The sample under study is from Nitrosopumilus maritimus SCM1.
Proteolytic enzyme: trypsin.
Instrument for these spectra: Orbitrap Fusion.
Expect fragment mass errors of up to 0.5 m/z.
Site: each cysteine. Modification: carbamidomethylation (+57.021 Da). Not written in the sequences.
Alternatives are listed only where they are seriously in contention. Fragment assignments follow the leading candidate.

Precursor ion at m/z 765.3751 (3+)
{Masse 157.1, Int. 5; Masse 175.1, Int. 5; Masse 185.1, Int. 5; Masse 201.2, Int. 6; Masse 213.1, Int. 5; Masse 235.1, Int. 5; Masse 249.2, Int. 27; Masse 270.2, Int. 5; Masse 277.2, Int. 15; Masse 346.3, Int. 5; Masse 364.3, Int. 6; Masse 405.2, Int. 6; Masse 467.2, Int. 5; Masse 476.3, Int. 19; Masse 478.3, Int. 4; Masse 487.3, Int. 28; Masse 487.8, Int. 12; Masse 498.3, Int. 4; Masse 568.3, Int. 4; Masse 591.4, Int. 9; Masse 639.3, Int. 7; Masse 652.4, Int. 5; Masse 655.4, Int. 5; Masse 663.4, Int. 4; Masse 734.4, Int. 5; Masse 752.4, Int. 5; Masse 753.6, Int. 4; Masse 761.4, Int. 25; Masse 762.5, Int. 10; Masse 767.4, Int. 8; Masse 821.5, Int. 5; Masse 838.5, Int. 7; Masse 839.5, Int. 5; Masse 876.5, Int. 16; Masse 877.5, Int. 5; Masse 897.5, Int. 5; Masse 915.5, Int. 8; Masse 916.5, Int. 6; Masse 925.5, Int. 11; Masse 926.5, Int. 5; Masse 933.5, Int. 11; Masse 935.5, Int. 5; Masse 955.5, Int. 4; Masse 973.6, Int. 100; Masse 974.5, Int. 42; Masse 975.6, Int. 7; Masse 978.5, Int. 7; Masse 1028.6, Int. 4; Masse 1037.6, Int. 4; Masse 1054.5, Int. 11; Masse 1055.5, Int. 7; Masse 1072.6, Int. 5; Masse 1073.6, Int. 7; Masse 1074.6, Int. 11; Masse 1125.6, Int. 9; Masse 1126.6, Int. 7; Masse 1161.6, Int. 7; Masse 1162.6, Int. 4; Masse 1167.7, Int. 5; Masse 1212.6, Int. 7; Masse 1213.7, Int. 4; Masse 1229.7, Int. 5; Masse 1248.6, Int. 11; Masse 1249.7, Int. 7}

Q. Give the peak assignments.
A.
| m/z | ion |
|---|---|
| 175.1 | y1 |
| 476.3 | y4 |
| 591.4 | y5 |
| 761.4 | y7 |
| 876.5 | y8 |
| 973.6 | y9 |
| 487.3 | y9^2 |
| 1074.6 | y10 |
| 1161.6 | y11 |
| 1248.6 | y12 |
| 277.2 | b2 |
| 364.3 | b3 |
| 933.5 | b8 |
| 767.4 | b14^2 |
| 955.5 | y9-H2O |
| 346.3 | b3-H2O |
| 915.5 | b8-H2O |
| 1028.6 | b9-H2O |
| 652.4 | b12-H2O^2 |
| 249.2 | a2 |
| 762.5 | y7 13C |
| 877.5 | y8 13C |
| 916.5 | b8-H2O 13C |
| 974.5 | y9 13C |
| 1162.6 | y11 13C |
| 1249.7 | y12 13C |

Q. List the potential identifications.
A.
  LYSFSTYALSSTPDGLDMGLR - secure, 99%

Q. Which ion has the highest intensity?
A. The ion at m/z 973.6 is y9, corresponding to the last 9 residues (PDGLDMGLR), charge 1+.

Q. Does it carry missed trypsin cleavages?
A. There are none.

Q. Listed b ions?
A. b2, b3, b8 and b14.

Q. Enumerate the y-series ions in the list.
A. y1, y4, y5, y7, y8, y9, y10, y11 and y12.